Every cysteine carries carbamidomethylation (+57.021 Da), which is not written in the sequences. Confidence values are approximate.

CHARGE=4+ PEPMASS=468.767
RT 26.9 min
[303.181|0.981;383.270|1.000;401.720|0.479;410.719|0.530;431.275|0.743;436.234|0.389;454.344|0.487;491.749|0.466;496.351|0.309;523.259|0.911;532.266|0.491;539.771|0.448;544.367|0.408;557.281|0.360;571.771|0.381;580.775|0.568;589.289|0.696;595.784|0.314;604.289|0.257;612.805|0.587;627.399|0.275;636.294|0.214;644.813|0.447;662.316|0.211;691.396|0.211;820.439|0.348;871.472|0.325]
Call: VKLLIQNQDEM[Oxidation]IKAGR (prob. 0.80) or VKLLIQNQDEM[Oxidation]LKAGR (prob. 0.15)
These differ only by I and L, which have the same mass.
Precursor neutral mass: 1871.039 Da
Peaks accounted for (best match):
| m/z | ion |
|---|---|
| 303.181 | y3 |
| 401.720 | y7-H2O 2+ |
| 410.719 | y7 2+ |
| 431.275 | y4 |
| 454.344 | b4 |
| 523.259 | y9-H2O 2+ |
| 532.266 | y9 2+ |
| 544.367 | y5 |
| 580.775 | y10-NH3 2+ |
| 589.289 | y10 2+ |
| 627.399 | y6-CH4SO |
| 644.813 | y11-NH3 2+ |
| 691.396 | y6 |
| 820.439 | y7 |
| 871.472 | y8-CH4SO |

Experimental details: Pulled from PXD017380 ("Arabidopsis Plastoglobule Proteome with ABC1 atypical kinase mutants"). Sample organism: Arabidopsis thaliana. Sample conditions: strain: Col-0; time: 2.5 weeks growth; medium: soil, 16 hour photoperiod. enzyme=trypsin. These spectra were measured on Q Exactive.